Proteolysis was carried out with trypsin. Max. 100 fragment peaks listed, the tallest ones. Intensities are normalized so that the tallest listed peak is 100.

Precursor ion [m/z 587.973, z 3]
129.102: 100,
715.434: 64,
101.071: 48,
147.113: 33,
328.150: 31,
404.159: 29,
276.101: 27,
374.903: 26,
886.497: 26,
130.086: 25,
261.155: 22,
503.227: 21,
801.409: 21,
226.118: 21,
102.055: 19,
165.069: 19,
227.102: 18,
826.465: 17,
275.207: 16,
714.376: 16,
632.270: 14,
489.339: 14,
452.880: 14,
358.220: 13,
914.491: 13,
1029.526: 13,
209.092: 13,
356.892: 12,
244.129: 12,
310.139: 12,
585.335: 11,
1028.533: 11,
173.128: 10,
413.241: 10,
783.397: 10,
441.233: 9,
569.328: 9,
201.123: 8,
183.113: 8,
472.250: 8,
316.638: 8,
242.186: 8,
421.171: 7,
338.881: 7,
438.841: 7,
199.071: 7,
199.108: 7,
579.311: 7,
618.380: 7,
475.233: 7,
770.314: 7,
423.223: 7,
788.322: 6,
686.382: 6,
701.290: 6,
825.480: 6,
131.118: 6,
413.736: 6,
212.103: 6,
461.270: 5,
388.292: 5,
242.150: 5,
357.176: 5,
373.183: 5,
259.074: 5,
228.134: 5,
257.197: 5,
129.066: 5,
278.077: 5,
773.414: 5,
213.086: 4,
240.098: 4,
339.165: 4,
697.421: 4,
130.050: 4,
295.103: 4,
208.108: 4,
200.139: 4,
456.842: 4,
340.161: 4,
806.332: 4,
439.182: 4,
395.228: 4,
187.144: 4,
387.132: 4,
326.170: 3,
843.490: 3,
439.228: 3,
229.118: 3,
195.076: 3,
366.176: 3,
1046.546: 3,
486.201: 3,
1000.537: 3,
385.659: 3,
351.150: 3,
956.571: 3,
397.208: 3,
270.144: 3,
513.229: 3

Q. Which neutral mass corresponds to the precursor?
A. Applying (m/z − 1.00728) × 3 yields 1760.897 Da.

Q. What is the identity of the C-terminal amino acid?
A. Lysine (K).

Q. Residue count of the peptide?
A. Residue count: 15.

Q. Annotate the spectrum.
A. 147.113 (y1 +K); 275.207 (y2 +K); 388.292 (y3 +L); 489.339 (y4 +T); 618.380 (y5 +E); 715.434 (y6 +P); 358.220 (y6++); 843.490 (y7 +Q); 956.571 (y8 +L); 276.101 (b2 +M(ox)Q); 404.159 (b3 +Q); 503.227 (b4 +V); 632.270 (b5 +E); 806.332 (b7 +SS); 129.102 (y1-H2O); 130.086 (y1-NH3); 257.197 (y2-H2O); 697.421 (y6-H2O); 825.480 (y7-H2O); 826.465 (y7-NH3); 413.241 (y7-H2O++); 413.736 (y7-NH3++); 212.103 (b2-CH4SO); 259.074 (b2-NH3); 340.161 (b3-CH4SO); 387.132 (b3-NH3); 439.228 (b4-CH4SO); 486.201 (b4-NH3); 701.290 (b6-H2O); 788.322 (b7-H2O); 475.233 (a4); 310.139 (internal-PET-H2O); 328.150 (internal-PET); 339.165 (internal-QVE-H2O); 357.176 (internal-QVE); 441.233 (internal-PETL); 569.328 (internal-PETLK); 101.071 (imm Q); 102.055 (imm E)

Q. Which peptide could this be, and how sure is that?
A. M(ox)QQVESSLQPETLKK
Assignment confidence: confident, 99%

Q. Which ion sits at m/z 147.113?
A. The ion observed at m/z 147.113 is y1. It represents the last residue (K), charge 1+.

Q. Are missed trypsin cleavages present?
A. 1 found, after K14.